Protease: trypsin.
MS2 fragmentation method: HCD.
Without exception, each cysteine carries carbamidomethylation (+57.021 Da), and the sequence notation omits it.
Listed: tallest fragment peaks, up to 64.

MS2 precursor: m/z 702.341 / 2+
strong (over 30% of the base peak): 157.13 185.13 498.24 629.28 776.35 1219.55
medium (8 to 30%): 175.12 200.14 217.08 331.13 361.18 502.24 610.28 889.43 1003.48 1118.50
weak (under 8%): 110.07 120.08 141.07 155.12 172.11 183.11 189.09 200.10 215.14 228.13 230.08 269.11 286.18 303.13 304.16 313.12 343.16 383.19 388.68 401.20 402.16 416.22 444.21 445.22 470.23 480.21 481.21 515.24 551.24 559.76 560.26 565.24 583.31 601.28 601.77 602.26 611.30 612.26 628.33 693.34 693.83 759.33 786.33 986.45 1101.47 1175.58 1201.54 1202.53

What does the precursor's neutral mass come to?
Subtract 1.00728 from the m/z and multiply the result by 2: 1402.667 Da.

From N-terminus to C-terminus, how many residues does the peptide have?
12 residues long.

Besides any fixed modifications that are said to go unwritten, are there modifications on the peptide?
No, there is none to report.

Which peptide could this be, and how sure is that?
  AITDNLFMHGER	confident

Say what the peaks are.
| m/z | ion |
|---|---|
| 157.13 | a2 |
| 776.35 | y6 |
| 629.28 | y5 |
| 185.13 | b2 |
| 1219.55 | y10 |
| 498.24 | y4 |
| 361.18 | y3 |
| 1003.48 | y8 |
| 200.14 | NL-CO internal |
| 889.43 | y7 |
| 1118.50 | y9 |
| 175.12 | y1 |
| 331.13 | TDN internal |
| 610.28 | y10++ |
| 217.08 | TD internal |
| 502.24 | y8++ |
| 444.21 | ITDN internal |
| 1202.53 | y10-NH3 |
| 481.21 | y4-NH3 |
| 286.18 | b3 |
| 228.13 | NL internal |
| 445.22 | y7++ |
| 230.08 | DN internal |
| 601.77 | y10-NH3++ |
| 515.24 | b5 |
| 628.33 | b6 |
| 388.68 | y6++ |
| 110.07 | imm. H |
| 759.33 | y6-NH3 |
| 601.28 | y10-H2O++ |
| 986.45 | y8-NH3 |
| 693.83 | precursor-NH3++ |
| 560.26 | y9++ isotope |
| 215.14 | IT internal |
| 304.16 | y2 |
| 559.76 | y9++ |
| 401.20 | b4 |
| 343.16 | DNL internal |
| 1201.54 | y10-H2O |
| 120.08 | imm. F |
| 189.09 | TD-CO internal |
| 693.34 | precursor-H2O++ |
| 612.26 | y5-NH3 |
| 1101.47 | y9-NH3 |
| 269.11 | MH internal |
| 313.12 | TDN-H2O internal |
| 383.19 | b4-H2O |
| 551.24 | y9-NH3++ |

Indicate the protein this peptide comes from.
Transcobalamin 1 (TCN1, A0A0B4UD87, Leucoraja erinaceus), residues 169 to 180.

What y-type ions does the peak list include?
y1, y2, y3, y4, y5, y6, y7, y8, y9 and y10.

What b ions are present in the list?
b2, b3, b4, b5 and b6.

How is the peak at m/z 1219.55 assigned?
The peak at m/z 1219.55 is assigned to y10, which represents the last 10 residues (TDNLFMHGER), charge 1+.